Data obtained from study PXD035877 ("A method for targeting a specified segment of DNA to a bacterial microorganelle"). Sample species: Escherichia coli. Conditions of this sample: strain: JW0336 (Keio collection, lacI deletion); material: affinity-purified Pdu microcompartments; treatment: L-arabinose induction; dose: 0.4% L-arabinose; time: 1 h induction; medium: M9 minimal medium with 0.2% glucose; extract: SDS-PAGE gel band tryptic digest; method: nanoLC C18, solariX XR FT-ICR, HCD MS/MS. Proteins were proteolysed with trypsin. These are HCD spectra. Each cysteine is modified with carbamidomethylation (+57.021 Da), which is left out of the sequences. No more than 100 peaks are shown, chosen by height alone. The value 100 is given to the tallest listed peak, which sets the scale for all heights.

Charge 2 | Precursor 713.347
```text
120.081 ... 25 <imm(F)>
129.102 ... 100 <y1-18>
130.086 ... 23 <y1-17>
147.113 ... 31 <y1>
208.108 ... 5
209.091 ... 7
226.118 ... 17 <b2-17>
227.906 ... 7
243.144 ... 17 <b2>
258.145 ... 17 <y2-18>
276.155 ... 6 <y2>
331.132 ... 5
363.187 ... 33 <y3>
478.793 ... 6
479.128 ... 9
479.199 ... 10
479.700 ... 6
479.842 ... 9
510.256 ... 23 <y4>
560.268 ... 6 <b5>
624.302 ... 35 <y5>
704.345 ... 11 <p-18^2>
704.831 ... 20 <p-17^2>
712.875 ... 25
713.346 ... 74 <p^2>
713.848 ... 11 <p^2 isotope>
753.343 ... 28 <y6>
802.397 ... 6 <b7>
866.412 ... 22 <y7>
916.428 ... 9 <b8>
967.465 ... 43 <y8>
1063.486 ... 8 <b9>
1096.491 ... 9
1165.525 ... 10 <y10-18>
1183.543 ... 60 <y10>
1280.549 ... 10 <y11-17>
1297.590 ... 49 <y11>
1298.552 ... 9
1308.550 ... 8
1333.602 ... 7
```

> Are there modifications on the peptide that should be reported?
None.

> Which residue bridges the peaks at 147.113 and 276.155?
That is a gap of 129.042, so it matches glutamate (E) (residue mass 129.043).

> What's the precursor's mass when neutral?
1424.679 Da, which is the difference m/z − 1.00728 multiplied by 2.

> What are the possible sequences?
#1 KNSETLENFSEK	very high

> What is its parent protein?
Oligopeptide transport system permease protein OppC (oppC, P0AFH7), residues 6 to 17.

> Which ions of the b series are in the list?
b2, b5, b7, b8 and b9.

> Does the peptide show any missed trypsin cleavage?
1, on the C-terminal side of K1.

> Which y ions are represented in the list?
y1, y2, y3, y4, y5, y6, y7, y8, y10 and y11.